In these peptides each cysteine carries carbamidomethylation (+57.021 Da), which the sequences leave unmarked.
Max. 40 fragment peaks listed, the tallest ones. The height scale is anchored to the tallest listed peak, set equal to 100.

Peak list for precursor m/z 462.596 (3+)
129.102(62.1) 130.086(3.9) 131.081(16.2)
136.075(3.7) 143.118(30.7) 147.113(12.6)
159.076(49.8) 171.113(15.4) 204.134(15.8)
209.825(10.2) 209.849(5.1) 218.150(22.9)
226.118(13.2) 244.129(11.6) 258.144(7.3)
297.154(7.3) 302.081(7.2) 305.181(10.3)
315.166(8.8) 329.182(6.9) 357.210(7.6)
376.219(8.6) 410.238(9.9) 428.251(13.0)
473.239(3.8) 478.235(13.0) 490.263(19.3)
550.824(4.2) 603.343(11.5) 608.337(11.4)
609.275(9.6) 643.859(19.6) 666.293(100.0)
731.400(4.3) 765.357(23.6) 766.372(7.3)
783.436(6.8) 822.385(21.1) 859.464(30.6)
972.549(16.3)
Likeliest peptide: VADKLGAQINATGK
Match probability: 99%
Bonds covered: 12 of 13
Precursor neutral mass: 1384.766 Da
Order taken from the database: G6-A7
Matched peaks: y1 at 147.113, y2 at 204.134, y3 at 305.181, y4 at 376.219, y5 at 490.263, y6 at 603.343, y7 at 731.400, y9 at 859.464, y10 at 972.549, y11++ at 550.824, y12++ at 608.337, y13++ at 643.859, b2 at 171.113, b8 at 783.436, y1-H2O at 129.102, y1-NH3 at 130.086, y5-NH3 at 473.239, a2 at 143.118, a3 at 258.144, internal ADKL at 428.251
Apparently also in the isolation window: TGVGMMEAK (2+, m/z 462.22): b2 at 159.076, y2 at 218.150, b4 at 315.166, y4 at 478.235, y5 at 609.275, y6 at 666.293, y8 at 822.385

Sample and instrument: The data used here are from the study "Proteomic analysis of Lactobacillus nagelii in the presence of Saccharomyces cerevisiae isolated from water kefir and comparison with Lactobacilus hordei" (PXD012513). Conditions of this sample: organism: Liquorilactobacillus hordei; strain: TMW 1.1822; material: whole culture cells; treatment: none (single culture); time: 10 hour; medium: water kefir medium. Enzyme: trypsin. MS instrument: Q Exactive HF | fragmentation: HCD.